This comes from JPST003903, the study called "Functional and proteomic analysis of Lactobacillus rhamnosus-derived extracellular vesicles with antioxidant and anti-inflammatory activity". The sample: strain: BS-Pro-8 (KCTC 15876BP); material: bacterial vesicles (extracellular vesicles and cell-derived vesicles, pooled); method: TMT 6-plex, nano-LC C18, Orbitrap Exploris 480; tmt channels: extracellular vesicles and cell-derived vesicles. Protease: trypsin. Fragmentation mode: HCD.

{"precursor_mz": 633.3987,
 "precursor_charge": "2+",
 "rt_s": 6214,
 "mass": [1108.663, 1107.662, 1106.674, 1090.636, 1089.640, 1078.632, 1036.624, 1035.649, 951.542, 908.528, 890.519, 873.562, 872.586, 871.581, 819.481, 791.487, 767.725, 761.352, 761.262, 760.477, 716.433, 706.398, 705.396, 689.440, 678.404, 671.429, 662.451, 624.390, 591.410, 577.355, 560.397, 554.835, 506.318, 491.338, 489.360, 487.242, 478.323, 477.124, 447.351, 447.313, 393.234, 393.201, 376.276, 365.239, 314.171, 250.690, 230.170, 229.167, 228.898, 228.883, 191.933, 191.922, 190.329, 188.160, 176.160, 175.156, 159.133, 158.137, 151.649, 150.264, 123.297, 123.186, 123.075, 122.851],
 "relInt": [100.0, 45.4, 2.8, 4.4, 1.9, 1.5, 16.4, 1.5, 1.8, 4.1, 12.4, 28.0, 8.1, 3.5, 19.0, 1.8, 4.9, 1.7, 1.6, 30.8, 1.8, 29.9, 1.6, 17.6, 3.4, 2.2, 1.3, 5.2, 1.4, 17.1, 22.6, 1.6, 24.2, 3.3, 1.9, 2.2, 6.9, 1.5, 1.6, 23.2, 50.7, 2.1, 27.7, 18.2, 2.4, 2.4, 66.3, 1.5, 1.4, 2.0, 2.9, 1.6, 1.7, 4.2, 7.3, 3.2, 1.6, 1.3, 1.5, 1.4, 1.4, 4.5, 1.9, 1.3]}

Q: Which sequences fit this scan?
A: [TMT6plex]-YLAELAK[TMT6plex]
Confidence: 99%

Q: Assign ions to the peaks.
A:
- whole tag, 230.170
- b1, 393.234
- y5, 760.477
- b4, 706.398
- y6, 873.562
- y1, 376.276
- b2, 506.318
- y2, 447.313
- y3, 560.397
- b5, 819.481
- a1, 365.239
- y4, 689.440
- b3, 577.355
- b6, 890.519
- a2, 478.323
- prec-H2O^2+, 624.390
- a4, 678.404
- int LAE, 314.171
- y4-H2O, 671.429
- a5, 791.487

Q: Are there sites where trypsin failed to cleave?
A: Zero.